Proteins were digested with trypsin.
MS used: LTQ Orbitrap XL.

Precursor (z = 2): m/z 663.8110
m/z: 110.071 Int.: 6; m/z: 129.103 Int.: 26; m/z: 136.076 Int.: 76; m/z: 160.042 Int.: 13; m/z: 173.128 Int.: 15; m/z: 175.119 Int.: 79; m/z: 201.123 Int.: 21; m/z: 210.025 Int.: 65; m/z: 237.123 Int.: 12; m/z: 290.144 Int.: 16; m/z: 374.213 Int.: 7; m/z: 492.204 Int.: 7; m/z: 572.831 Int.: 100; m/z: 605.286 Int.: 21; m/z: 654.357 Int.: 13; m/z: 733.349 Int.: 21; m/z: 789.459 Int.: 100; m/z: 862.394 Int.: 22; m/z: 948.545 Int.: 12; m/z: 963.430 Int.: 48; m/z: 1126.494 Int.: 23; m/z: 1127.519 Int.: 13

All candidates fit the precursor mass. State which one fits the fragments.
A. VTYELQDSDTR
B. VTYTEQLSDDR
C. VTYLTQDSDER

B
Totals of matched b and y ions: 4 for A, 9 for B and 4 for C.

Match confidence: 0.99
Interpreted peaks:
175.12  y1
290.14  y2
492.20  y4
605.29  y5
733.35  y6
862.39  y7
963.43  y8
1126.49  y9
201.12  b2
173.13  a2
136.08  immonium Y